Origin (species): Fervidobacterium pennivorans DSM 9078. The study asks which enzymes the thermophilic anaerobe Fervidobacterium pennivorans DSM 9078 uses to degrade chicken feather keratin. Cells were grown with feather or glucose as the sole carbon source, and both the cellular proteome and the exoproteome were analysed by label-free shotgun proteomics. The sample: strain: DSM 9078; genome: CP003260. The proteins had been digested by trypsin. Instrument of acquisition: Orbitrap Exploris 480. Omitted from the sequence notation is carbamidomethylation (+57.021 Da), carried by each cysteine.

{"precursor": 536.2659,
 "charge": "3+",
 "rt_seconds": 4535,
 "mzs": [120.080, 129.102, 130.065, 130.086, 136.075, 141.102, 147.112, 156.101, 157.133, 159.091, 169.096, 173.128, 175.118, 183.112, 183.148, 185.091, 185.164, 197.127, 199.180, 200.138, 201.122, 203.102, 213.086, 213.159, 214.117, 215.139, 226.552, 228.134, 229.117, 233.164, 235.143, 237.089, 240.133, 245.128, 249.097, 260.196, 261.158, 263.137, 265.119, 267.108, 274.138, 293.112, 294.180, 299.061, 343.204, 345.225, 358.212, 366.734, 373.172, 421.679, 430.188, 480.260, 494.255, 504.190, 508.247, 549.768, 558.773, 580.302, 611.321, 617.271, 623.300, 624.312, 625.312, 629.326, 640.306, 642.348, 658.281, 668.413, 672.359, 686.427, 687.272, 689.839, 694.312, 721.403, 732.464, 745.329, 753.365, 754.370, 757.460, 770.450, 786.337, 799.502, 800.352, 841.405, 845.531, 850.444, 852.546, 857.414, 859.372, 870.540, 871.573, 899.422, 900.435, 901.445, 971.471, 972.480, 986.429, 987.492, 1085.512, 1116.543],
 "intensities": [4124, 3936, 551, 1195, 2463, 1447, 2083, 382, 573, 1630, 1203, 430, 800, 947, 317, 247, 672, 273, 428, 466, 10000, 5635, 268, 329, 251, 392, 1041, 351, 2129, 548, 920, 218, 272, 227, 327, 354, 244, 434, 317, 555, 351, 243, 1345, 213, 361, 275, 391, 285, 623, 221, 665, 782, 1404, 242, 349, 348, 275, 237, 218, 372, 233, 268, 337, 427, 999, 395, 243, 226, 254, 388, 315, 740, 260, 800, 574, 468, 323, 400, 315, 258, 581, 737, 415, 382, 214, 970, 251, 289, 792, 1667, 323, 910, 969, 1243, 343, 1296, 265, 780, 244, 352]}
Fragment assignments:
mz,ion
147.112,y1
294.180,y2
480.260,y3
721.403,y6
850.444,y7
987.492,y8
494.255,y8²⁺
1116.543,y9
558.773,y9²⁺
640.306,y10²⁺
689.839,y11²⁺
229.117,b2
129.102,y1-H2O
130.086,y1-NH3
549.768,y9-H2O²⁺
201.122,a2
185.164,int. LV-CO
213.159,int. LV
235.143,int. VY-CO
249.097,int. EH-H2O
263.137,int. VY
265.119,int. YE-CO
267.108,int. EH
293.112,int. YE
120.080,imm F
136.075,imm Y
159.091,imm W
Top candidate: DLVYEHEGAIWFK (confident)
Calculated monoisotopic mass: 1605.7827 Da | Error: -4.3 ppm | Explained intensity: 51% | Cleavages seen: 9 of 12 | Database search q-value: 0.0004 | From protein: Arginine--tRNA ligase (argS, H9UA12) | Precursor neutral mass: 1605.776 Da | Stretches of unproven order: D1-L2, G8-I10